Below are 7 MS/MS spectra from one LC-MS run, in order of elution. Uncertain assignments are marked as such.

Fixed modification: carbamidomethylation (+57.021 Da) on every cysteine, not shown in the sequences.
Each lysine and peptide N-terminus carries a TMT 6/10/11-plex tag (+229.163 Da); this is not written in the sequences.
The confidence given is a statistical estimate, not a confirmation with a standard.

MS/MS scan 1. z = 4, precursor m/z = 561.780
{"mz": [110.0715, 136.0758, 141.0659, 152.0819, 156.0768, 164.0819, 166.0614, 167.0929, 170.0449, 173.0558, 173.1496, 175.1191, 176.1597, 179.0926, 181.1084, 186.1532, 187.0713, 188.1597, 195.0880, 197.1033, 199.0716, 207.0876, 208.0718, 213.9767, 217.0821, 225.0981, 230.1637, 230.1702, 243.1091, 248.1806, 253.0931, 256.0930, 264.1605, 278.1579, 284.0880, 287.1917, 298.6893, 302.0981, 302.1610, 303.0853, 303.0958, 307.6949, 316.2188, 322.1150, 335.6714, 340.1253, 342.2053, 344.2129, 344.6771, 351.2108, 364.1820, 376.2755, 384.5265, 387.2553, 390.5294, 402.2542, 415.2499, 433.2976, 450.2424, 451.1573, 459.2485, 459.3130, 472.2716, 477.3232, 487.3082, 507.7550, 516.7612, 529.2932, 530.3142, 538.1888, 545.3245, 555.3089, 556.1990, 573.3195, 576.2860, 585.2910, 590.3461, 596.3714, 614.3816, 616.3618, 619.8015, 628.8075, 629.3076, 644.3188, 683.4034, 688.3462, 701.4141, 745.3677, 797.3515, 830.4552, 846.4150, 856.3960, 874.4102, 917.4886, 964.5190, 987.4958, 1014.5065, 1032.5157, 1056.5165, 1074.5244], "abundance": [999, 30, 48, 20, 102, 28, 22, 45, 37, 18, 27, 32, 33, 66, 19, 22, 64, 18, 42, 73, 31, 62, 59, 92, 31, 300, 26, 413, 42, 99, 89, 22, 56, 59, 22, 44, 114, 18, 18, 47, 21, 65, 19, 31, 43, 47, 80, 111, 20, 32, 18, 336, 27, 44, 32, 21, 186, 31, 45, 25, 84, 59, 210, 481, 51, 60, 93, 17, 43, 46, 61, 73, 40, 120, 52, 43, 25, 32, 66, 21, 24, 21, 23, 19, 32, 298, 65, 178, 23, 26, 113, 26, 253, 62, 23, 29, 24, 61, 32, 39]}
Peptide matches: {"GGAGTDGELSHN[Deamidated]SESHTK as its M+1 isotope": "very likely"}
Explained intensity: 79%; Organism: Plasmodium falciparum
Fragment annotation: 110.0715 is immonium H; 173.0558 is int DG; 187.0713 is int GE; 197.1033 is int SH-CO; 199.0716 is int TD-H2O; 207.0876 is int SH-H2O; 217.0821 is int TD; 225.0981 is int SH; 230.1702 is intact tag; 253.0931 is int HN[Deamidated]; 284.0880 is int DGE-H2O; 287.1917 is b1+; 298.6893 is y3-H2O++; 302.0981 is int DGE; 307.6949 is y3++; 316.2188 is a2+; 322.1150 is int SHN[Deamidated]-H2O; 340.1253 is int SHN[Deamidated]; 342.2053 is y4-H2O++; 344.2129 is b2+; 351.2108 is y4++; 376.2755 is y1+; 387.2553 is a3+; 390.5294 is y8+++; 415.2499 is b3+; 450.2424 is y6-H2O++; 459.2485 is y6++; 459.3130 is y2-H2O+; 472.2716 is b4+; 477.3232 is y2+; 507.7550 is y7-H2O++; 516.7612 is y7++; 545.3245 is a5+; 555.3089 is b5-H2O+; 573.3195 is b5+; 576.2860 is y8-H2O++; 585.2910 is y8++; 596.3714 is y3-H2O+; 614.3816 is y3+; 619.8015 is y9-H2O++; 628.8075 is y9++; 629.3076 is y9++ 13C; 683.4034 is y4-H2O+; 688.3462 is b6+; 701.4141 is y4+; 745.3677 is b7+; 830.4552 is y5+; 846.4150 is a8+; 856.3960 is b8-H2O+; 874.4102 is b8+; 917.4886 is y6+; 987.4958 is b9+; 1014.5065 is y7-H2O+; 1032.5157 is y7+; 1056.5165 is b10-H2O+; 1074.5244 is b10+

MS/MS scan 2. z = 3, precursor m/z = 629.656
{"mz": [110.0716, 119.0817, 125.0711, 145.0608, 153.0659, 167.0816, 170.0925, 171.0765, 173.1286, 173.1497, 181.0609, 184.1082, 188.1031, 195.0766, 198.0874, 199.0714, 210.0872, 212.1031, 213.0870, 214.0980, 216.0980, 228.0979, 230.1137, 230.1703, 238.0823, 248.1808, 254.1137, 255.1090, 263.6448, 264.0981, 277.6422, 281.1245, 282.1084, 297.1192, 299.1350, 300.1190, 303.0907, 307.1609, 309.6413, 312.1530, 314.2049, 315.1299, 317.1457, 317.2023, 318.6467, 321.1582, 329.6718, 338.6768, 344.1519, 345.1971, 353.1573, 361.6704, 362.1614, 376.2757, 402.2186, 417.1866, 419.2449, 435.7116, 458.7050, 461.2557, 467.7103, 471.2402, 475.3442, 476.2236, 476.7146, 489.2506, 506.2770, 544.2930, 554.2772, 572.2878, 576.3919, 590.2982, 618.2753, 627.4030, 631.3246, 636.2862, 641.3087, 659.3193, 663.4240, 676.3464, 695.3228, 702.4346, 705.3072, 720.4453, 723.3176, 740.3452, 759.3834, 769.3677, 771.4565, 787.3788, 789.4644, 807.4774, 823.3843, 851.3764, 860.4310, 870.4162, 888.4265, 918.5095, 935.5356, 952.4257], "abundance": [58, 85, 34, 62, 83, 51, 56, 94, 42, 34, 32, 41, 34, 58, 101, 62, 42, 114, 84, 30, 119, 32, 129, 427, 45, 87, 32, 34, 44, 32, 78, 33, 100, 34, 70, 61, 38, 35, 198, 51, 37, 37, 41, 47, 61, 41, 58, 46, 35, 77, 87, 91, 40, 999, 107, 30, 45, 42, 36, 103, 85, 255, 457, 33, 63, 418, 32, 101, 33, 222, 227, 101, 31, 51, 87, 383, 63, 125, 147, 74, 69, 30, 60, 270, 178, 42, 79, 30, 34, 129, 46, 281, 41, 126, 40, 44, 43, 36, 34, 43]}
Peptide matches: {"DGSM[Oxidation]SQTQSGSTVK": "near certain"}
Explained intensity: 63%; Organism: Achromobacter lyticus
Fragment annotation: 145.0608 is int GS; 188.1031 is int SQ-CO; 198.0874 is int SQ-H2O; 212.1031 is int QT-H2O; 216.0980 is int SQ; 230.1137 is int QT; 230.1703 is intact tag; 299.1350 is int SQT-H2O; 317.1457 is int SQT; 317.2023 is a1+; 345.1971 is b1+; 376.2757 is y1+; 402.2186 is b2+; 461.2557 is a3+; 471.2402 is b3-H2O+; 475.3442 is y2+; 489.2506 is b3+; 572.2878 is b4-CH4SO+; 576.3919 is y3+; 618.2753 is b4-H2O+; 636.2862 is b4+; 659.3193 is b5-CH4SO+; 663.4240 is y4+; 695.3228 is a5+; 702.4346 is y5-H2O+; 705.3072 is b5-H2O+; 720.4453 is y5+; 723.3176 is b5+; 787.3788 is b6-CH4SO+; 789.4644 is y6-H2O+; 807.4774 is y6+; 823.3843 is a6+; 851.3764 is b6+; 888.4265 is b7-CH4SO+; 918.5095 is y7-NH3+; 935.5356 is y7+; 952.4257 is b7+

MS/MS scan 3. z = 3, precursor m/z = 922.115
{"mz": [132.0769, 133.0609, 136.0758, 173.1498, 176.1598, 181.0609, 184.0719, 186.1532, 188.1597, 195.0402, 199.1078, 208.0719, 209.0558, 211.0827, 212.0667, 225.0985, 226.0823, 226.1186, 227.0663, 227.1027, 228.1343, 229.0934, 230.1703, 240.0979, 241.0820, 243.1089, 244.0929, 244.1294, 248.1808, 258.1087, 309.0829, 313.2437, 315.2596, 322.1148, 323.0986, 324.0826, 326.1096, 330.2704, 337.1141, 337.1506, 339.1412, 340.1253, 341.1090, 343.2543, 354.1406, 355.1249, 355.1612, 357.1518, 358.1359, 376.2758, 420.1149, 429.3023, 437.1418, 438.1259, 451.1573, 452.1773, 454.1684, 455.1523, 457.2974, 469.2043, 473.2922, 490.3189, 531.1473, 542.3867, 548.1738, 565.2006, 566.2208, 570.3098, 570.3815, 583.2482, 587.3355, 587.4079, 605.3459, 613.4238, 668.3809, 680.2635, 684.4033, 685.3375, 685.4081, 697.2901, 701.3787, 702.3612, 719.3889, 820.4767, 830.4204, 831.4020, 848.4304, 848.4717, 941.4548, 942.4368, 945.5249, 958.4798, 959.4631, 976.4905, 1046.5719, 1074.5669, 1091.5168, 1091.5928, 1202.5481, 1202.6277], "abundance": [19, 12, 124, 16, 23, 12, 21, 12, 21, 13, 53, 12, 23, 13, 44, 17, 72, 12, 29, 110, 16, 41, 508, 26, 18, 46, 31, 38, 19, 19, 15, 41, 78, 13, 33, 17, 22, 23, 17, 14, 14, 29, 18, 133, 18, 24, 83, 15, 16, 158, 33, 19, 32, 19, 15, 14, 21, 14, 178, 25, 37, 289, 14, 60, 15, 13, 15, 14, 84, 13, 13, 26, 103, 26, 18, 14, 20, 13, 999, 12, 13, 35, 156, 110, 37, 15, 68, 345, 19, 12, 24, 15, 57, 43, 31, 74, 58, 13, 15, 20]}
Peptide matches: {"INLDYPEQNNNQDQENDNK as its M+1 isotope": "near certain"}
Explained intensity: 80%; Organism: Plasmodium falciparum
Fragment annotation: 136.0758 is immonium Y; 199.1078 is int PE-CO; 227.1027 is int PE; 228.1343 is int NL; 229.0934 is int NN; 230.1703 is intact tag; 240.0979 is int EQ-H2O; 243.1089 is int QN; 244.0929 is int QD; 258.1087 is int EQ; 315.2596 is a1+; 337.1506 is int PEQ-H2O; 343.2543 is b1+; 355.1612 is int PEQ; 357.1518 is int QNN; 358.1359 is int NQD; 376.2758 is y1+; 429.3023 is a2+; 457.2974 is b2+; 469.2043 is int PEQN; 473.2922 is y2-NH3+; 490.3189 is y2+; 542.3867 is a3+; 570.3815 is b3+; 583.2482 is int PEQNN; 587.3355 is y3-H2O+; 605.3459 is y3+; 668.3809 is b4-NH3+; 685.4081 is b4+; 697.2901 is int PEQNNN; 701.3787 is y4-H2O+; 702.3612 is y4-NH3+; 719.3889 is y4+; 820.4767 is a5+; 830.4204 is y5-H2O+; 831.4020 is y5-NH3+; 848.4304 is y5+; 848.4717 is b5+; 945.5249 is b6+; 958.4798 is y6-H2O+; 959.4631 is y6-NH3+; 976.4905 is y6+; 1046.5719 is a7+; 1074.5669 is b7+; 1091.5168 is y7+; 1202.5481 is y8-NH3+; 1202.6277 is b8+

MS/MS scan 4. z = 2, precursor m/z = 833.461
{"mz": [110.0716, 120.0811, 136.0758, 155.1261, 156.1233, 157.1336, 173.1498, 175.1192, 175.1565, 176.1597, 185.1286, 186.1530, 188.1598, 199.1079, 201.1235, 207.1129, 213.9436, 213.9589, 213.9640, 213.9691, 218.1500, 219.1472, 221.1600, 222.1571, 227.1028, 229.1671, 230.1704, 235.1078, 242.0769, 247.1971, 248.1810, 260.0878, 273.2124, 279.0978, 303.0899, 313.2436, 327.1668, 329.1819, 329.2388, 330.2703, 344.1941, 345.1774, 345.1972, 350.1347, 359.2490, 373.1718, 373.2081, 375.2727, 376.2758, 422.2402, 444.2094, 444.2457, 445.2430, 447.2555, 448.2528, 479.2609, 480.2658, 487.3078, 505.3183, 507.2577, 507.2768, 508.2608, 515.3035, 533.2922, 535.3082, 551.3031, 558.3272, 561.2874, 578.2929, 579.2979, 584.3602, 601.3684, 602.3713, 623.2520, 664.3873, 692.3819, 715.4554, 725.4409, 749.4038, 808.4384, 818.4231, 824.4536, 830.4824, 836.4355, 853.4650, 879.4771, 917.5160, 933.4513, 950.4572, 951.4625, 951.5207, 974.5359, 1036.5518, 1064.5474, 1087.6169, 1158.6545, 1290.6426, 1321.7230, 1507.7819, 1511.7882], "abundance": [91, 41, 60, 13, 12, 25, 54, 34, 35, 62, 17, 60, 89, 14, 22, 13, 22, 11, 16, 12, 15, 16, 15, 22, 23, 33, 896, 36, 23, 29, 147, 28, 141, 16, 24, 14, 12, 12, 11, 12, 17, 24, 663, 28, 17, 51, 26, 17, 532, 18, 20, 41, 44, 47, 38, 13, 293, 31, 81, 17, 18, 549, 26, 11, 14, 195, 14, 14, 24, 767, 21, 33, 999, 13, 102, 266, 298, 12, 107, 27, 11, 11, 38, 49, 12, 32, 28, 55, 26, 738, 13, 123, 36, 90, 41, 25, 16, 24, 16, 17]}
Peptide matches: {"N[Deamidated]YAIGSDIPEK": "toss-up", "N[Deamidated]YALGSDIPEK": "toss-up"}
The sequence fits with Ile and with Leu.
Fragment annotation (best match): 136.0758 is immonium Y; 157.1336 is int AI-CO; 185.1286 is int AI; 199.1079 is int PE-CO; 207.1129 is int YA-CO; 227.1028 is int PE; 230.1704 is intact tag; 235.1078 is int YA; 242.0769 is int GSD-H2O; 260.0878 is int GSD; 329.1819 is int AIGS; 345.1972 is b1+; 359.2490 is y1-NH3+; 373.1718 is int IGSD; 376.2758 is y1+; 479.2609 is y7-NH3++; 480.2658 is a2+; 487.3078 is y2-H2O+; 505.3183 is y2+; 508.2608 is b2+; 535.3082 is y8-H2O++; 551.3031 is a3+; 561.2874 is b3-H2O+; 579.2979 is b3+; 584.3602 is y3-H2O+; 602.3713 is y3+; 664.3873 is a4+; 692.3819 is b4+; 715.4554 is y4+; 749.4038 is b5+; 808.4384 is a6+; 818.4231 is b6-H2O+; 824.4536 is prec-H2O++; 830.4824 is y5+; 836.4355 is b6+; 917.5160 is y6+; 933.4513 is b7-H2O+; 951.4625 is b7+; 974.5359 is y7+; 1036.5518 is a8+; 1064.5474 is b8+; 1087.6169 is y8+; 1158.6545 is y9+; 1290.6426 is b10+; 1321.7230 is y10+

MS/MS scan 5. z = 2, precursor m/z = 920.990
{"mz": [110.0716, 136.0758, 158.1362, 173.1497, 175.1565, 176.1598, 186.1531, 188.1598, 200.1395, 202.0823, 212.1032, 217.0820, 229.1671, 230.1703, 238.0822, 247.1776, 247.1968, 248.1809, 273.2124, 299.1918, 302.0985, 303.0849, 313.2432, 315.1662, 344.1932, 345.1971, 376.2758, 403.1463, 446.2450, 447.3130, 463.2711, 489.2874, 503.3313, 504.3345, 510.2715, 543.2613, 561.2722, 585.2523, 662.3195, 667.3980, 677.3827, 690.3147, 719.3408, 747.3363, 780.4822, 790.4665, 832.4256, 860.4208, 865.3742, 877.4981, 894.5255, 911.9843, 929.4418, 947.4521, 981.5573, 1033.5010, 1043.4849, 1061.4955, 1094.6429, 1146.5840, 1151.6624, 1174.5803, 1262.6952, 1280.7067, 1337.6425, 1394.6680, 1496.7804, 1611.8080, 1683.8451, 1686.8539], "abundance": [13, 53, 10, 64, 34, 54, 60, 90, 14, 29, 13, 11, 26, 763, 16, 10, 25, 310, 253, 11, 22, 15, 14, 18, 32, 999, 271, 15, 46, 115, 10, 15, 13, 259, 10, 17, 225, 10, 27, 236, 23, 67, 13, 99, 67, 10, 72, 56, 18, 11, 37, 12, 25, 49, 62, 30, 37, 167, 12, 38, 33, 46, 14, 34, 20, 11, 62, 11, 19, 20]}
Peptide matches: {"N[Deamidated]TDEGLSNIYGAK": "near certain"}
Explained intensity: 77%; Organism: Plasmodium falciparum
Fragment annotation: 136.0758 is immonium Y; 202.0823 is int SN; 217.0820 is int TD; 230.1703 is intact tag; 302.0985 is int DEG; 315.1662 is int LSN; 345.1971 is b1+; 376.2758 is y1+; 403.1463 is int TDEG; 446.2450 is b2+; 447.3130 is y2+; 504.3345 is y3+; 543.2613 is b3-H2O+; 561.2722 is b3+; 662.3195 is a4+; 667.3980 is y4+; 690.3147 is b4+; 719.3408 is a5+; 747.3363 is b5+; 780.4822 is y5+; 832.4256 is a6+; 860.4208 is b6+; 877.4981 is y6-NH3+; 894.5255 is y6+; 911.9843 is prec-H2O++; 929.4418 is b7-H2O+; 947.4521 is b7+; 981.5573 is y7+; 1033.5010 is a8+; 1043.4849 is b8-H2O+; 1061.4955 is b8+; 1094.6429 is y8+; 1146.5840 is a9+; 1151.6624 is y9+; 1174.5803 is b9+; 1262.6952 is y10-H2O+; 1280.7067 is y10+; 1337.6425 is b10+; 1394.6680 is b11+; 1496.7804 is y12+

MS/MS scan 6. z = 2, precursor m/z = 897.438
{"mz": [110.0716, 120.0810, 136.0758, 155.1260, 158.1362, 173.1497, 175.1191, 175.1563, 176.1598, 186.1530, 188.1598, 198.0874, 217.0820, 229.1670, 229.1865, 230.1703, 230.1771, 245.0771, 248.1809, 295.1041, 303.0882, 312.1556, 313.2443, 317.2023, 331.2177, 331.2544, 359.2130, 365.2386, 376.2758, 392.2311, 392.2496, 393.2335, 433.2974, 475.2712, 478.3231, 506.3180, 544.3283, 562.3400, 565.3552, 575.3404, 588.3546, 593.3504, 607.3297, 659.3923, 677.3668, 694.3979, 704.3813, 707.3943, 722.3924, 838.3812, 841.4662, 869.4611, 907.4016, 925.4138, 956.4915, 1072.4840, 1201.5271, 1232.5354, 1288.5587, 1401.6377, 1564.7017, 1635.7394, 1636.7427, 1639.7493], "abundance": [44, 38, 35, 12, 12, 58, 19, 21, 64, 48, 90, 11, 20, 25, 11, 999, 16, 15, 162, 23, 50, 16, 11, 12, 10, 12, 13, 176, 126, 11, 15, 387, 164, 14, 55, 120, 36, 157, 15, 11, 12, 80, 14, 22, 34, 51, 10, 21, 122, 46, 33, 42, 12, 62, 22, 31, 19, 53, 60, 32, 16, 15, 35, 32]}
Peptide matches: {"YISEFSCDEGK as its M+1 isotope": "very likely"}
Explained intensity: 69%; Organism: Plasmodium falciparum
Fragment annotation: 120.0810 is immonium F; 136.0758 is immonium Y; 217.0820 is int SE; 230.1703 is intact tag; 245.0771 is int DE; 365.2386 is a1+; 376.2758 is y1+; 393.2335 is b1+; 433.2974 is y2+; 478.3231 is a2+; 506.3180 is b2+; 544.3283 is y3-H2O+; 562.3400 is y3+; 565.3552 is a3+; 575.3404 is b3-H2O+; 593.3504 is b3+; 677.3668 is y4+; 694.3979 is a4+; 704.3813 is b4-H2O+; 722.3924 is b4+; 841.4662 is a5+; 869.4611 is b5+; 907.4016 is y6-NH3+; 956.4915 is b6+

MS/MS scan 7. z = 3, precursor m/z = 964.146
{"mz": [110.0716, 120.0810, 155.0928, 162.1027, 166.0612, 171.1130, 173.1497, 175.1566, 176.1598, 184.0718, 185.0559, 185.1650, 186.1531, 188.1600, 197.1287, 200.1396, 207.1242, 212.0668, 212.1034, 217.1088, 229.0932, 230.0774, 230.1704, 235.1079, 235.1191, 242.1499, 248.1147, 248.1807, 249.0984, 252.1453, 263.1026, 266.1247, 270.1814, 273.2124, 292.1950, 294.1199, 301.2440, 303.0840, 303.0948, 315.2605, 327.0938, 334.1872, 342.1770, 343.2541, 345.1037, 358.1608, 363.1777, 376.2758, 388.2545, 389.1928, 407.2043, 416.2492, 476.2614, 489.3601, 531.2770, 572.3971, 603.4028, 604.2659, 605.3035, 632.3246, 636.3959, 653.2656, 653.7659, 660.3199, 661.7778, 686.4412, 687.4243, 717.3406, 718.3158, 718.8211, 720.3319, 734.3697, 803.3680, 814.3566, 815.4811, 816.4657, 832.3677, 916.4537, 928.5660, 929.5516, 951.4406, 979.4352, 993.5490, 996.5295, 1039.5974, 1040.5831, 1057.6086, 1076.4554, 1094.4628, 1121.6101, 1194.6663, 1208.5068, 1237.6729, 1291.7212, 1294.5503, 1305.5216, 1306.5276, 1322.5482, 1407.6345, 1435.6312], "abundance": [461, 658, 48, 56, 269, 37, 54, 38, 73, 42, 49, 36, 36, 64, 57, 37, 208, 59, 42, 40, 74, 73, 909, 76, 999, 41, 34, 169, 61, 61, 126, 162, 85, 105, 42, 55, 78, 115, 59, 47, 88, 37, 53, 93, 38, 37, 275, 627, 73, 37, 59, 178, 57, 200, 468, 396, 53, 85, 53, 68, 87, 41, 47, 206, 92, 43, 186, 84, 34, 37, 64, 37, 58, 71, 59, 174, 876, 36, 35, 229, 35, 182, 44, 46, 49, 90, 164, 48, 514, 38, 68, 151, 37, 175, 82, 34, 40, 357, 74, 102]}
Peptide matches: {"WDEGDFDNNLVPHQLEN[Deamidated]M[Oxidation]IK as its M+1 isotope": "very likely"}
Explained intensity: 77%; Organism: Plasmodium falciparum
Fragment annotation: 110.0716 is immonium H; 120.0810 is immonium F; 197.1287 is int VP; 207.1242 is int PH-CO; 229.0932 is int NN; 230.0774 is int DN; 230.1704 is intact tag; 235.1079 is int DF-CO; 235.1191 is int PH; 242.1499 is int QL; 263.1026 is int DF; 266.1247 is int HQ; 334.1872 is int VPH; 342.1770 is int NNL; 358.1608 is int LEN[Deamidated]; 363.1777 is int PHQ; 376.2758 is y1+; 388.2545 is a1+; 416.2492 is b1+; 476.2614 is int PHQL; 489.3601 is y2+; 531.2770 is b2+; 572.3971 is y3-CH4SO+; 605.3035 is int PHQLE; 632.3246 is a3+; 636.3959 is y3+; 660.3199 is b3+; 687.4243 is y4-CH4SO+; 717.3406 is b4+; 720.3319 is int PHQLEN[Deamidated]; 814.3566 is b5-H2O+; 816.4657 is y5-CH4SO+; 832.3677 is b5+; 929.5516 is y6-CH4SO+; 951.4406 is a6+; 979.4352 is b6+; 993.5490 is y6+; 1057.6086 is y7-CH4SO+; 1076.4554 is b7-H2O+; 1094.4628 is b7+; 1121.6101 is y7+; 1194.6663 is y8-CH4SO+; 1208.5068 is b8+; 1291.7212 is y9-CH4SO+; 1294.5503 is a9+; 1305.5216 is b9-NH3+; 1306.5276 is b9-NH3+ 13C; 1322.5482 is b9+; 1407.6345 is a10+; 1435.6312 is b10+

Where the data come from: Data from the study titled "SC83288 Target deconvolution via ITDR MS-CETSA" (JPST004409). The sample analysed here came from Plasmodium falciparum. Recorded for this sample: run type: fraction series; material: live cells; treatment: SC83288 dose series and vehicle (DMSO); thermal challenge temperature: 37 °C; TMT channels: 10-point SC83288 concentration range and DMSO; fraction: 8. Enzyme: trypsin. Acquired on Q Exactive with HCD.